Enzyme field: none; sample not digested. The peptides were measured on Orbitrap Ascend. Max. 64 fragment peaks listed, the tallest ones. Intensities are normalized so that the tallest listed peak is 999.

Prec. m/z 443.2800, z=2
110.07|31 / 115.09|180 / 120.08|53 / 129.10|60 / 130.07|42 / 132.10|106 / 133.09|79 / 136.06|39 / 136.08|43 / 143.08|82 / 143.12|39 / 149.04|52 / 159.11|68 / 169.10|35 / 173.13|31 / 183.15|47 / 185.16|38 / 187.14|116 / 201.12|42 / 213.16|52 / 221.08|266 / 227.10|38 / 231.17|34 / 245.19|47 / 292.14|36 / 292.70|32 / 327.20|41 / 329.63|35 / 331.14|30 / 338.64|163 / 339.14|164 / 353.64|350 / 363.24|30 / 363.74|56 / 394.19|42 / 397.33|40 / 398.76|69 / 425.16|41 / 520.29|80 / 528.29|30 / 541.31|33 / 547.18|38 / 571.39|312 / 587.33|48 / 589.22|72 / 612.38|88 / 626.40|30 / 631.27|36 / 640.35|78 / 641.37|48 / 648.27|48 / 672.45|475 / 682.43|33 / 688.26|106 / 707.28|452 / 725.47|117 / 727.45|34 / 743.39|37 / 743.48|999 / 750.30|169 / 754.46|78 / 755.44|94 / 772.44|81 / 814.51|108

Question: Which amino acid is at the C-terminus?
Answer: The residue is leucine or isoleucine (L/I).

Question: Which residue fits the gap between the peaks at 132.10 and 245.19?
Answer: The observed gap, 113.09, agrees with the residue mass of leucine or isoleucine (L/I), 113.08.

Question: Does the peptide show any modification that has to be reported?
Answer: No, nothing to report.

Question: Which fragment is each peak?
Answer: 115.09 a2+; 132.10 y1+; 143.08 b2+; 245.19 y2+; 363.24 y7-H2O++; 398.76 y8-H2O++; 528.29 b6+; 571.39 y5+; 641.37 b7+; 725.47 y7-H2O+; 743.48 y7+; 754.46 b8+; 814.51 y8+

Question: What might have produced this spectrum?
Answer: AAATGRLLL 99%

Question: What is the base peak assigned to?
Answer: What appears at m/z 743.48 is y7+, namely the last 7 residues (ATGRLLL), charge 1+.